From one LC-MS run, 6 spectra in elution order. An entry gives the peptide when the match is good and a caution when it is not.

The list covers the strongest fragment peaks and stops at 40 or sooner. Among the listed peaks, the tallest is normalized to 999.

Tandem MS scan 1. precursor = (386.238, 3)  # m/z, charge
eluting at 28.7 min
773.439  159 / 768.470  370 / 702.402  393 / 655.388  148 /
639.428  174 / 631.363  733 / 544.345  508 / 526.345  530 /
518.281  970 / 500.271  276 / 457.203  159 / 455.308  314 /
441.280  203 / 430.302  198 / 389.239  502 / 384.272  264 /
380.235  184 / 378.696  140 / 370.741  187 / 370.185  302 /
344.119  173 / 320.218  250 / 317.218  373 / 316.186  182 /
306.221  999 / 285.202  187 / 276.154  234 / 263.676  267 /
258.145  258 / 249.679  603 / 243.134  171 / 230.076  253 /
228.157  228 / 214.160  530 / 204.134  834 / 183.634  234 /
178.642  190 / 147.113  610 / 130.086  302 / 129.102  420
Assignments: 129.102 (y1-H2O+) | 130.086 (y1-NH3+) | 147.113 (y1+) | 183.634 (b3-H2O++) | 228.157 (b4++) | 243.134 (LE internal) | 258.145 (y2-H2O+) | 263.676 (b5++) | 276.154 (y2+) | 285.202 (b2+) | 316.186 (y5++) | 320.218 (b6++) | 380.235 (precursor-H2O+++) | 384.272 (b3+) | 389.239 (y3+) | 441.280 (b8++) | 455.308 (b4+) | 500.271 (y4-H2O+) | 518.281 (y4+) | 526.345 (b5+) | 631.363 (y5+) | 639.428 (b6+) | 702.402 (y6+) | 768.470 (b7+) | 773.439 (y7+)
Best match: RKVAALEIEK (99%)
Intensity explained: 60%
Bond coverage: 8 of 9
Order not shown by the fragments: R1-K2

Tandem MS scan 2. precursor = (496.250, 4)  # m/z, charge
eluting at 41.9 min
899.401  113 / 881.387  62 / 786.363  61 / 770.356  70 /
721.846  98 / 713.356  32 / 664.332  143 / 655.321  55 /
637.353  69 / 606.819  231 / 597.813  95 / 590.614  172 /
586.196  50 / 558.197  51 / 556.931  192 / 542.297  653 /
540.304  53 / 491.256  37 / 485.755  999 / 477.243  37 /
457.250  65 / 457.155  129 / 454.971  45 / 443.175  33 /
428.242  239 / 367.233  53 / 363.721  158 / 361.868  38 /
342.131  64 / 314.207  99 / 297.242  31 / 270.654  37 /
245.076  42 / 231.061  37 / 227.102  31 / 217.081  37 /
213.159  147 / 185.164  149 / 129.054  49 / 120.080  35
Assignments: 185.164 (a2+) | 213.159 (b2+) | 217.081 (ED-CO internal) | 227.102 (PE internal) | 231.061 (DD internal) | 245.076 (ED internal) | 314.207 (b3+) | 342.131 (PED internal) | 361.868 (y9+++) | 363.721 (y6++) | 428.242 (y7++) | 443.175 (TPED internal) | 457.155 (PEDD internal) | 457.250 (y4+) | 477.243 (y8-NH3++) | 485.755 (y8++) | 540.304 (b5+) | 542.297 (y9++) | 556.931 (y14+++) | 586.196 (PEDDE internal) | 590.614 (y15+++) | 597.813 (y10-H2O++) | 606.819 (y10++) | 664.332 (y11++) | 721.846 (y12++) | 770.356 (b7+) | 786.363 (y13++) | 881.387 (b8-H2O+) | 899.401 (b8+)
Best match: LVTPEDDELDELRPGQR (99%)
Intensity explained: 90%
Bond coverage: 11 of 16
Order not shown by the fragments: L1-V2, L12-R13, P14-R17

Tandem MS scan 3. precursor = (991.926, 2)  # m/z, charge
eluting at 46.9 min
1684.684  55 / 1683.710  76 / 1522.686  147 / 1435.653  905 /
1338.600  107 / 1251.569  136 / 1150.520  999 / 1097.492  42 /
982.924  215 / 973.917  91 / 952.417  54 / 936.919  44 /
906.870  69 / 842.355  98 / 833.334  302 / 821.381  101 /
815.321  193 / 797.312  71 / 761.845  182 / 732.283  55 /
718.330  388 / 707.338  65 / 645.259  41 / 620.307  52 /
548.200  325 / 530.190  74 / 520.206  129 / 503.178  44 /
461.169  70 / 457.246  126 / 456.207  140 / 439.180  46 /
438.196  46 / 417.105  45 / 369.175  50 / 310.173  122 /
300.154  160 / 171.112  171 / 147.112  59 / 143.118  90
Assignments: 143.118 (a2+) | 147.112 (y1+) | 171.112 (b2+) | 300.154 (b3+) | 310.173 (y2+) | 457.246 (y3+) | 620.307 (y4+) | 707.338 (y5+) | 718.330 (y12++) | 761.845 (y13++) | 821.381 (y6+) | 952.417 (y7+) | 982.924 (precursor-NH3++) | 1150.520 (y9+) | 1251.569 (y10+) | 1338.600 (y11+) | 1435.653 (y12+) | 1522.686 (y13+)
Best match: GLEC[+57.0215]SPSTPTMNSYFYK isolated at M+1 (90%)
Intensity explained: 66%
Bond coverage: 14 of 16
Order not shown by the fragments: G1-L2, P9-T10

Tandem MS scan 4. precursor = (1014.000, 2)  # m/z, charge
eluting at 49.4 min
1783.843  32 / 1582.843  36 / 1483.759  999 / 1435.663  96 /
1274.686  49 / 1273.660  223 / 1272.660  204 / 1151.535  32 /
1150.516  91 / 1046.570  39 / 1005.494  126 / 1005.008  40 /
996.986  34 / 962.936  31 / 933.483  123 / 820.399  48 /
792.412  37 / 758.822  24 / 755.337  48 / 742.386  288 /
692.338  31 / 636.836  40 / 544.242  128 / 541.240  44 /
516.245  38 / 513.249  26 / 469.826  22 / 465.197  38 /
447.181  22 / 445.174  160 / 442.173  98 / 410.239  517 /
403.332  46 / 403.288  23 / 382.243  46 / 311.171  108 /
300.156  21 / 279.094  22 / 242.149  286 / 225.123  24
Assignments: 242.149 (LQ internal) | 311.171 (VPN internal) | 636.836 (y11++) | 692.338 (y6+) | 742.386 (y13++) | 755.337 (b6+) | 820.399 (y7+) | 933.483 (y8+) | 1005.008 (precursor-H2O++) | 1005.494 (precursor-NH3++) | 1046.570 (y9+) | 1272.660 (y11+) | 1273.660 (y11+ M+1) | 1483.759 (y13+) | 1582.843 (y14+)
Best match: [+43.0058]-LQC[+57.0215]VPNPELLQTEDSLK (90%)
Intensity explained: 61%
Bond coverage: 7 of 16
Order not shown by the fragments: L1-C3, P5-N6, P7-E8, T12-K17

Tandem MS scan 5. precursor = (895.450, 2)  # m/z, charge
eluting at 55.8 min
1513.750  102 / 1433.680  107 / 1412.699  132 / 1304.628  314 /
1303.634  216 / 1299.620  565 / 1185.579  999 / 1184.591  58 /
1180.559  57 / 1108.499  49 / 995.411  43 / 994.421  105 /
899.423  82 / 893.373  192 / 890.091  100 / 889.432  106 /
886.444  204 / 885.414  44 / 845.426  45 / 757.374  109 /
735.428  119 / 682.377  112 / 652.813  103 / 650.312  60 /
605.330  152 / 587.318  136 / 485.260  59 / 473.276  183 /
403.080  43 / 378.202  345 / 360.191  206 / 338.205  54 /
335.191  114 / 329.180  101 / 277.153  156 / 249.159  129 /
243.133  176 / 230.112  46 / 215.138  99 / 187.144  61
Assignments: 187.144 (TI-CO internal) | 215.138 (TI internal) | 249.159 (a2+) | 277.153 (b2+) | 329.180 (TIN internal) | 335.191 (y3+) | 360.191 (b3-H2O+) | 378.202 (b3+) | 473.276 (b4-H2O+) | 587.318 (b5-H2O+) | 605.330 (b5+) | 650.312 (y11++) | 682.377 (y6+) | 757.374 (y13++) | 845.426 (y7+) | 886.444 (precursor-H2O++) | 1185.579 (y10+) | 1299.620 (y11+) | 1412.699 (y12+) | 1513.750 (y13+)
Best match: LYTINPN[+0.9840]QYFSLSTK (55%) or LYTINPNQ[+0.9840]YFSLSTK (40%)

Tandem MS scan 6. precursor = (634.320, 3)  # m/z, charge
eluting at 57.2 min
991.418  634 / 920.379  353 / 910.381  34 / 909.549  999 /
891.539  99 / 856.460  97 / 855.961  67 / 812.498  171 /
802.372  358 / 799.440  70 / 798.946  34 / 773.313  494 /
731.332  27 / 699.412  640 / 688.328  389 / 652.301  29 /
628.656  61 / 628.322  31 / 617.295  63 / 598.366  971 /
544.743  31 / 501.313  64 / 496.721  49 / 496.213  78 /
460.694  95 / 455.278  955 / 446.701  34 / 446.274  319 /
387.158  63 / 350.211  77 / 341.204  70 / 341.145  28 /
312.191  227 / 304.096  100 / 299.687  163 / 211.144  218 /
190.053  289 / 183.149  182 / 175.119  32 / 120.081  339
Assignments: 120.081 (F immonium) | 175.119 (y1+) | 183.149 (PL-CO internal) | 211.144 (PL internal) | 299.687 (y5++) | 312.191 (PLT internal) | 341.145 (NPE internal) | 341.204 (y6-H2O++) | 350.211 (y6++) | 446.274 (y8-H2O++) | 455.278 (y8++) | 501.313 (y4+) | 598.366 (y5+) | 617.295 (PEKDF internal) | 628.322 (precursor-H2O+++) | 628.656 (precursor-H2O+++ M+1) | 652.301 (b11++) | 688.328 (PEKDFA internal) | 699.412 (y6+) | 798.946 (y14++) | 812.498 (y7+) | 855.961 (y15++) | 856.460 (y15++ M+1) | 891.539 (y8-H2O+) | 909.549 (y8+)
Best match: [+43.0058]-M[+15.9949]NPEKDFAPLTPNIVR (99%)
Intensity explained: 70%
Bond coverage: 8 of 15
Order not shown by the fragments: P3-A8, N13-V15

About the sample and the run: Sample origin: Homo sapiens. The sample was digested using trypsin. Precursor fragmentation: HCD.